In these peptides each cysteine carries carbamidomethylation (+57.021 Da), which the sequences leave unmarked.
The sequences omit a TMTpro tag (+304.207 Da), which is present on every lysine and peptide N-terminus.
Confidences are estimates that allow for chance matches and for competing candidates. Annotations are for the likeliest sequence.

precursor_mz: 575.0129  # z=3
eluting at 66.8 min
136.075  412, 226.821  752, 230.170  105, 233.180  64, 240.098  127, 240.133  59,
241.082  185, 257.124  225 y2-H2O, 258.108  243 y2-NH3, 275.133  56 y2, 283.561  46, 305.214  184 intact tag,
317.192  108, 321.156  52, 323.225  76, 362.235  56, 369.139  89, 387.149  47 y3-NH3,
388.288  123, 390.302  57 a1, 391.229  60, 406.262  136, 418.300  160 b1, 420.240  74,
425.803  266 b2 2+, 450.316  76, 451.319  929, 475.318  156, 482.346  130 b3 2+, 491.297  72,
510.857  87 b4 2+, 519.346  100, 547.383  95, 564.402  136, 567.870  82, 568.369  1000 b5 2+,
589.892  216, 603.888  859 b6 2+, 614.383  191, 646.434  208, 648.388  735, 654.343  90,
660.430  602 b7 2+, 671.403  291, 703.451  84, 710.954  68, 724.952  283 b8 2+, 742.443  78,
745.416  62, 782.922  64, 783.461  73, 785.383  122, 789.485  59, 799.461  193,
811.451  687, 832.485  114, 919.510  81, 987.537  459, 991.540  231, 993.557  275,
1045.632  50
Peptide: IKIGDALEQQ
Reliability: very strong
Close rivals: none found
Mods: only the fixed ones
Chemical formula: C64[13C]14H133N15[15N]4O23
Calculated mass: 1722.0173 Da
Bond coverage: 8 of 9
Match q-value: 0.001

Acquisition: The enzyme used for digestion was trypsin. Note that the instrument was Orbitrap Fusion Lumos.